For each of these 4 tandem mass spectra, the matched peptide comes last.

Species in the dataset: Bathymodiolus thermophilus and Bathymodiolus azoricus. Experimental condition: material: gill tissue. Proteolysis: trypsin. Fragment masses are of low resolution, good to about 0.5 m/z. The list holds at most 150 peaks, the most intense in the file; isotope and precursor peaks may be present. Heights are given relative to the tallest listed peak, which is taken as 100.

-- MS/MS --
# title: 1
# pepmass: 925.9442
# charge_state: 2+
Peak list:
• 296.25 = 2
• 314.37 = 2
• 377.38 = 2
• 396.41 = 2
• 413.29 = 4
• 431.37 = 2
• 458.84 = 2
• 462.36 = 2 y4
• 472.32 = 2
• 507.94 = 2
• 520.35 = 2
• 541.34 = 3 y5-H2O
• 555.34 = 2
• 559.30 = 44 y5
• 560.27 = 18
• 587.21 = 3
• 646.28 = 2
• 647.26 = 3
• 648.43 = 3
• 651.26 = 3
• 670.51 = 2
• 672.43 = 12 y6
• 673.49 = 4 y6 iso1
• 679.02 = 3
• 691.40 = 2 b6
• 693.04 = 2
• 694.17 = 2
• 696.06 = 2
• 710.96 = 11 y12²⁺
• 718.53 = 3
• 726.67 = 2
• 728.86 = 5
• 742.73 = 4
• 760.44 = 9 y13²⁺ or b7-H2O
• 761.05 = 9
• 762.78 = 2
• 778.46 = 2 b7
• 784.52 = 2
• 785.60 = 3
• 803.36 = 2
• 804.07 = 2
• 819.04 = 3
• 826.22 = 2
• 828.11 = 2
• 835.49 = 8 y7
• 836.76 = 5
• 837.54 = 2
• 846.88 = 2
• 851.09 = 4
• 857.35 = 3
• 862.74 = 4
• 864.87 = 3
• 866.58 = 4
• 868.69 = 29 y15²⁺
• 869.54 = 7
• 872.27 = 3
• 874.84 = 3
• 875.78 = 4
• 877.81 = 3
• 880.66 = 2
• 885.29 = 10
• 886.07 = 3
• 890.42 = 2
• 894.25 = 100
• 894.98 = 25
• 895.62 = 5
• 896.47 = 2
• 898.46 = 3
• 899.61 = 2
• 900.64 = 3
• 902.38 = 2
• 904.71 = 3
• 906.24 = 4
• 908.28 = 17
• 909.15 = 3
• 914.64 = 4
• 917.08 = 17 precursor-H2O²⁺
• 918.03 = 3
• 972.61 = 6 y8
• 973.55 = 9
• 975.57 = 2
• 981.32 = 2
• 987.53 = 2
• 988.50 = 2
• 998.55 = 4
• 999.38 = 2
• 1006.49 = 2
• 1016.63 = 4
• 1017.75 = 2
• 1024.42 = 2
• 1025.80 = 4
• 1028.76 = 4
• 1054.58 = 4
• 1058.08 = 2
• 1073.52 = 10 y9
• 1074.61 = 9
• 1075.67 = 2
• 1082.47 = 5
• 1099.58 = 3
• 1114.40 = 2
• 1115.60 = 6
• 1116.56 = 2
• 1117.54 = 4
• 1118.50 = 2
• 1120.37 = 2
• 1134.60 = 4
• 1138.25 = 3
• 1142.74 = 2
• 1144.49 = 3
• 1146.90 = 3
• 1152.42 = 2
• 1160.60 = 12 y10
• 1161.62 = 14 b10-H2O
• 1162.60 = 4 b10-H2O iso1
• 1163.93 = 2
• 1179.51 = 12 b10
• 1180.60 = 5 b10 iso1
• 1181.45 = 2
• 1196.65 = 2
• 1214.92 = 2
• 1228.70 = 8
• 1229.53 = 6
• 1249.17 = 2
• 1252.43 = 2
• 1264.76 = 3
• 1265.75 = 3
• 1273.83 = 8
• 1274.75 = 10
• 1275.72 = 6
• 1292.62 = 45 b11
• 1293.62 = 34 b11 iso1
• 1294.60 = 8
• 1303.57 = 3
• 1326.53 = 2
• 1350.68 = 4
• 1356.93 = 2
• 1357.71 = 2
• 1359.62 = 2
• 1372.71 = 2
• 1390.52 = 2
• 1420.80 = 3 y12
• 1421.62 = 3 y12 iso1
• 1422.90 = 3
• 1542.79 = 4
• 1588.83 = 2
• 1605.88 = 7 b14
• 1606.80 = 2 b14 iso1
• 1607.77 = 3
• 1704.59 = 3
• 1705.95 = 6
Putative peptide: DSEVM[Oxidation]LSTHYLPSEVK, confident
Mods: oxidation on M5
Precursor error: -1.6 ppm

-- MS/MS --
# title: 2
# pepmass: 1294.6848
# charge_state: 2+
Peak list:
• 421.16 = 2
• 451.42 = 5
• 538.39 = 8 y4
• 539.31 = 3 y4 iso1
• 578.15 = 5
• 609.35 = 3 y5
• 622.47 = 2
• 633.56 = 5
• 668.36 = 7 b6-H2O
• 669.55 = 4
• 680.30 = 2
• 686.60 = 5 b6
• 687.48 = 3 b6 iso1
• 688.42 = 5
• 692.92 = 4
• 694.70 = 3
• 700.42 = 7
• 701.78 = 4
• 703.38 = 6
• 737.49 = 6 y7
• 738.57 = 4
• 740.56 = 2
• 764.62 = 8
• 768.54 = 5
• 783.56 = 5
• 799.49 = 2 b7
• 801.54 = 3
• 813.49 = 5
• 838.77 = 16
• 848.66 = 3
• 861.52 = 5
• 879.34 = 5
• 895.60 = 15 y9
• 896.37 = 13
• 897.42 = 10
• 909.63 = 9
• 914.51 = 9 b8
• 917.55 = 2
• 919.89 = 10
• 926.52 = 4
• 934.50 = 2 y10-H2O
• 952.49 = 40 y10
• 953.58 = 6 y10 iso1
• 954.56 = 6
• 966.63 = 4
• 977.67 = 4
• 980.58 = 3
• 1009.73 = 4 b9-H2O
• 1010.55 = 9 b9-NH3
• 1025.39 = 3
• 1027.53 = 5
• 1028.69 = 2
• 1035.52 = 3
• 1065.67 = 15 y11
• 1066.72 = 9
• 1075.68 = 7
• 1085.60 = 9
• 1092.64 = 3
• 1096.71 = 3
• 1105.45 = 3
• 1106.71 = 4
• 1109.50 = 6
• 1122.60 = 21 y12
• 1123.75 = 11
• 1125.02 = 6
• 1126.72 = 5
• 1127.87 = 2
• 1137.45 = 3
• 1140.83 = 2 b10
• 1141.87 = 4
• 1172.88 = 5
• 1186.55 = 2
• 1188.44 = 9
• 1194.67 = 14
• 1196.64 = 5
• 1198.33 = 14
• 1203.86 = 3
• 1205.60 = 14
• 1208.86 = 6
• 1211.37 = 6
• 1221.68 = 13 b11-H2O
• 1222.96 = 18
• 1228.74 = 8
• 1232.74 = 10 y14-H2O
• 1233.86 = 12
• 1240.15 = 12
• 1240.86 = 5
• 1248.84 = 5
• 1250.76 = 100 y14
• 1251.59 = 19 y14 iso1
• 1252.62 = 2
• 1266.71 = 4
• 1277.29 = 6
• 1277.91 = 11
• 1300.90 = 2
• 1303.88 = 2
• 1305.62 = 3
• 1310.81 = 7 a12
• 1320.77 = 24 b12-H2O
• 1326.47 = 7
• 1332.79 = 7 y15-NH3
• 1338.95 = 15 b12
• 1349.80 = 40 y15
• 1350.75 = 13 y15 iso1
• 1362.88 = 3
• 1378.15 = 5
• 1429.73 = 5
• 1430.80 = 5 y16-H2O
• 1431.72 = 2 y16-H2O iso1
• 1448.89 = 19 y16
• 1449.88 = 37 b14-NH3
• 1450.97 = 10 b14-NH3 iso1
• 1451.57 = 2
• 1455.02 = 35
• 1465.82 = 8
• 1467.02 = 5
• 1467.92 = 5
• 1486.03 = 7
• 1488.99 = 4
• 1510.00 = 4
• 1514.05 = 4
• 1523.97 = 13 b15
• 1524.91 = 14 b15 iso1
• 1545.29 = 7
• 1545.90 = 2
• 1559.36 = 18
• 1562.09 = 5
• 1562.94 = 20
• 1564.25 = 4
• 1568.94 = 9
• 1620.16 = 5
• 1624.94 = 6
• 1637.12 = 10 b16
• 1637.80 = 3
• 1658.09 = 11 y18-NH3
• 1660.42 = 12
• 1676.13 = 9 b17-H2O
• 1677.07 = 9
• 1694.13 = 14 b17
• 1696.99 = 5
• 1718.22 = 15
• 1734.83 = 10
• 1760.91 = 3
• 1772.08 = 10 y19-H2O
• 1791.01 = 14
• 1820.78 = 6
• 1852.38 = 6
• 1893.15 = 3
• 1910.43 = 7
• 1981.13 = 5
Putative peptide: TIIEDNIDILVVGAGLGGTGAAYEAR, confident
Mods: none
Precursor error: +2.2 ppm

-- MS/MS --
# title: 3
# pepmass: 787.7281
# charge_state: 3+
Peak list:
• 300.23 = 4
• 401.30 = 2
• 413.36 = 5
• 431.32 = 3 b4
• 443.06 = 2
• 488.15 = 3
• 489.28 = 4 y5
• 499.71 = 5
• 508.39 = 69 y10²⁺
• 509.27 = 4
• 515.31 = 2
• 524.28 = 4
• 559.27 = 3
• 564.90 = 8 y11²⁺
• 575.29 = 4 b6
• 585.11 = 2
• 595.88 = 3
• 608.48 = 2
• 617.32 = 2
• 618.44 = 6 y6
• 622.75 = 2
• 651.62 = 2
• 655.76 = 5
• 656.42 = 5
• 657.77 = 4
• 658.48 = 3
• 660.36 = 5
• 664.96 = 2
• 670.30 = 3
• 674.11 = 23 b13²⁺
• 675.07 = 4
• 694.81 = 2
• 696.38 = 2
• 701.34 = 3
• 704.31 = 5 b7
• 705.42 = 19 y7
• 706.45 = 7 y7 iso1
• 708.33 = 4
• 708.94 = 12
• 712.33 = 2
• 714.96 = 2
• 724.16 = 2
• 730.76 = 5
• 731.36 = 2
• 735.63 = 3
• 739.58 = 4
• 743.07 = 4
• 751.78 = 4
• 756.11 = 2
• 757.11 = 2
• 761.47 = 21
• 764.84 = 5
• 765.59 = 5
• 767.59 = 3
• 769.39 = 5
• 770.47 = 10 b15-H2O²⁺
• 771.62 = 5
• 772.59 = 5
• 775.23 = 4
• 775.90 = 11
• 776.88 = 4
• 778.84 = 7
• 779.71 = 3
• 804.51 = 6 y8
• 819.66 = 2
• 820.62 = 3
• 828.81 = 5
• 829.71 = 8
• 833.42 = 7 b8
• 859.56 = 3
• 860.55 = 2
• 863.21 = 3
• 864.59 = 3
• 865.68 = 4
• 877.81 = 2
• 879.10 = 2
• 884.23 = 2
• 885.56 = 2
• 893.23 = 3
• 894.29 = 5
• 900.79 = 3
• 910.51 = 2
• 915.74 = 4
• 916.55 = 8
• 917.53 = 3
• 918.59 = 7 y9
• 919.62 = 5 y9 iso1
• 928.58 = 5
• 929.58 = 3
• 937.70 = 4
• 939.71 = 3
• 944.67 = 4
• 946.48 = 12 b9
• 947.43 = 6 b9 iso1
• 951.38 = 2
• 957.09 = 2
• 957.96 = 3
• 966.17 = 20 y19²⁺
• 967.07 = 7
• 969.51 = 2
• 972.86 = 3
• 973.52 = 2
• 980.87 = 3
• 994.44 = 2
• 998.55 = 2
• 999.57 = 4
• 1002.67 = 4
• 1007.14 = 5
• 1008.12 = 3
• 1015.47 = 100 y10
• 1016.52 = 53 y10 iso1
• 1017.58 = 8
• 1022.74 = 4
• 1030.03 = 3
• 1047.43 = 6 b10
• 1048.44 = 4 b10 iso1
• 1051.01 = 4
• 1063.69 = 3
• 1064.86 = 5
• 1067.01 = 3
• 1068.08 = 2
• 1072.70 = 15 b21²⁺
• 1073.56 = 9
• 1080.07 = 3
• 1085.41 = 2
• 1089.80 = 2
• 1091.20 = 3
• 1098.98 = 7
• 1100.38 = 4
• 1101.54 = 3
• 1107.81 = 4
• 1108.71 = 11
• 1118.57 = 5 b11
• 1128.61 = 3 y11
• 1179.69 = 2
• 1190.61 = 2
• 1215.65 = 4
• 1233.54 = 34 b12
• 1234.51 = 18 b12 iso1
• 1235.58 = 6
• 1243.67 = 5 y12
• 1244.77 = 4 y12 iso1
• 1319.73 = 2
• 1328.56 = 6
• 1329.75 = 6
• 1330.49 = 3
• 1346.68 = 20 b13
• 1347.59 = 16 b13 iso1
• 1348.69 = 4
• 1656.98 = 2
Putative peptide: DTTLGSEEITADIPNVSESALAK, confident
Mods: none
Precursor error: +1.3 ppm

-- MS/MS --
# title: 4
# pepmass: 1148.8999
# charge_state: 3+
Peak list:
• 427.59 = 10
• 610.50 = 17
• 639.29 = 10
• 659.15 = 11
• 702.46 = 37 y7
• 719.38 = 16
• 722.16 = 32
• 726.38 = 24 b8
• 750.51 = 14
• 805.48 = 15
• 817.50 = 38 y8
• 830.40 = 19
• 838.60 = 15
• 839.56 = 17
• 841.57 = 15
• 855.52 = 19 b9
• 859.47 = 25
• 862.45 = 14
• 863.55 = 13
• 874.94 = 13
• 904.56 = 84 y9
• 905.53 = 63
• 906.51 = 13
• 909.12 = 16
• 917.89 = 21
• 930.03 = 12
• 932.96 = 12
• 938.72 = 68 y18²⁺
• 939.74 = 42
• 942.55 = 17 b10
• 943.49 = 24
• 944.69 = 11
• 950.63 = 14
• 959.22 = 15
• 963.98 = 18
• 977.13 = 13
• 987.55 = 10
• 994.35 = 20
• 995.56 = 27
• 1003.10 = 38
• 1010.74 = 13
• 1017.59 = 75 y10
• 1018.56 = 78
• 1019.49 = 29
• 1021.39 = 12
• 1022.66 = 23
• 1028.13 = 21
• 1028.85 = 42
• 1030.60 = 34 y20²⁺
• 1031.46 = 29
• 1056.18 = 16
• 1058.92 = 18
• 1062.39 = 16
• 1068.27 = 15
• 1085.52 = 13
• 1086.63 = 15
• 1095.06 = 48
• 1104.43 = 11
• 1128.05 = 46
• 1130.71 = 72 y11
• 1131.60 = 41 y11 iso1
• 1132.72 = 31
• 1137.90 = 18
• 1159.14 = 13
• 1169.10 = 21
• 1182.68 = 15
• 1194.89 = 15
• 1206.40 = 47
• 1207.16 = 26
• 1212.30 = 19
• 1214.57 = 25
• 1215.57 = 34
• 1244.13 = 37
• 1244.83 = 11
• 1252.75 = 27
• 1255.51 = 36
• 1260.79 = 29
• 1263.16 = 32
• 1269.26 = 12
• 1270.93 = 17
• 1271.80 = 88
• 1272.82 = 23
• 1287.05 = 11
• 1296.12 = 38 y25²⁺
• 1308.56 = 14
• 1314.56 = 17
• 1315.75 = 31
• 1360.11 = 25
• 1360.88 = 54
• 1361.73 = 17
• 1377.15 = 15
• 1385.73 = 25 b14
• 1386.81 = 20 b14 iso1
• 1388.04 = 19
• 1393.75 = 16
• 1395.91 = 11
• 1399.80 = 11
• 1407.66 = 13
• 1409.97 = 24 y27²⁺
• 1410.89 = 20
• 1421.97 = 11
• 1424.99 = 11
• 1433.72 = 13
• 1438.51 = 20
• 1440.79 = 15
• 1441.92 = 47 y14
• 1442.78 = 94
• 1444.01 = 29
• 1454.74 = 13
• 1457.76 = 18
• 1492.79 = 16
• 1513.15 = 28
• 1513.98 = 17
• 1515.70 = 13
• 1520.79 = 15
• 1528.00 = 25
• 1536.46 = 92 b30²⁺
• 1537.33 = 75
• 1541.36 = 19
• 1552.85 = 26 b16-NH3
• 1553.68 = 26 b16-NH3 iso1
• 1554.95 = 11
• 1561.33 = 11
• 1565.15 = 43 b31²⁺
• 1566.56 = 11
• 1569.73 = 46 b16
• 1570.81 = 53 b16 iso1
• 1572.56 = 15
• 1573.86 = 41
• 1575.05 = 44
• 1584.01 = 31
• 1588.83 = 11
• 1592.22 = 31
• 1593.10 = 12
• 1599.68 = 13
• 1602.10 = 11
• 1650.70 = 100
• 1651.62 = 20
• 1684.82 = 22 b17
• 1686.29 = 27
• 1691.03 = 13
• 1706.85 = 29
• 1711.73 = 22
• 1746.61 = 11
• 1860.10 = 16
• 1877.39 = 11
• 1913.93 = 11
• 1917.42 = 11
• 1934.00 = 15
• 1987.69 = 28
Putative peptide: DLAGNGVVESSNNQAIDTM[Oxidation]APTLIISDDNVGAVK, fairly confident
Mods: oxidation on M19
Precursor error: +1.5 ppm